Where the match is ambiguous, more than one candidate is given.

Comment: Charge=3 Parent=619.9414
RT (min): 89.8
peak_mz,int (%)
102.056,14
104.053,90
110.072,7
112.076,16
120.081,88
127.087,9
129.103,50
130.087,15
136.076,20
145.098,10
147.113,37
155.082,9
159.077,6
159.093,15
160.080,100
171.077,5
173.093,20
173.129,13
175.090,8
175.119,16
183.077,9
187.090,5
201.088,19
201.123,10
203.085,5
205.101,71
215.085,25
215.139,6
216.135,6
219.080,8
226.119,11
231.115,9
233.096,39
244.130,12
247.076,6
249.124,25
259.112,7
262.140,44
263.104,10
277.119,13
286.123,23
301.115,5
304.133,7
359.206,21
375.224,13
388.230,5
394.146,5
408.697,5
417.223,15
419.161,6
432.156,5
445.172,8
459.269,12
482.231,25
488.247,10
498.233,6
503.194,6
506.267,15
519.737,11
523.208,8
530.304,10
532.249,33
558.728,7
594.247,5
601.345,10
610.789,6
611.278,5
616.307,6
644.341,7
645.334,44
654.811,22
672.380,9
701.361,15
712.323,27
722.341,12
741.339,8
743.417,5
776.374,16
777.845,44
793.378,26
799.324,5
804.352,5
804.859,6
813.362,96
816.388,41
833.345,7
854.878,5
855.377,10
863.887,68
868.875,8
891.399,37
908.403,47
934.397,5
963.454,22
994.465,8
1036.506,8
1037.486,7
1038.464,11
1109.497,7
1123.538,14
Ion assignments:
y15^2+	813.362
immonium M	104.053
a2	205.101
y16^2+	863.887
y1-H2O	129.103
y8	908.403
y14^2+	777.845
y2	262.140
b2	233.096
y1	147.113
y13^2+	712.323
y7	793.378
b2-H2O	215.085
b3-H2O	286.123
y12^2+	654.811
TA internal	173.093
y4	506.267
y1-NH3	130.087
y10	1123.538
immonium E	102.056
y3	375.224
y6	722.341
y2-H2O	244.130
y16-NH3^2+	855.377
TA-CO internal	145.098
TA-H2O internal	155.082
y9	1036.506
AM-CO internal	175.090
MD-CO internal	219.080
b3	304.133
SK internal	216.135
y15-H2O^2+ isotope	804.859
MD internal	247.076
TAMD internal	419.161
AS internal	159.077
AMDN internal	432.156
DNA internal	301.115
y15-H2O^2+	804.352
AM internal	203.085
y16-H2O^2+	854.878
Potential peptides:
- MTAMDNASKN[+0.9840]ASEMIDK, probability 99%
Modifications: deamidation on N10
Elemental formula: C73H124N20O30S3
Mass error: +3.7 ppm
Intensity explained: 51%
Backbone bonds with an ion: 14 of 16
From protein: ATP synthase F(1) complex subunit gamma, mitochondrial (ATP5F1C, P36542)
Residues: 254-270
Order not fixed by the main ion series: N6-A7, S12-E13

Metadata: Organism(s): Homo sapiens. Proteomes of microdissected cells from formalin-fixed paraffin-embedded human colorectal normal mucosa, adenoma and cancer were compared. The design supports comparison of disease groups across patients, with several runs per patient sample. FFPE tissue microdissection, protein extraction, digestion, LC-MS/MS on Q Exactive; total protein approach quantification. Sample conditions: material: colorectal tissue, microdissected cells (FFPE); clinical group: adenoma. Protease: trypsin. Fragmented by HCD.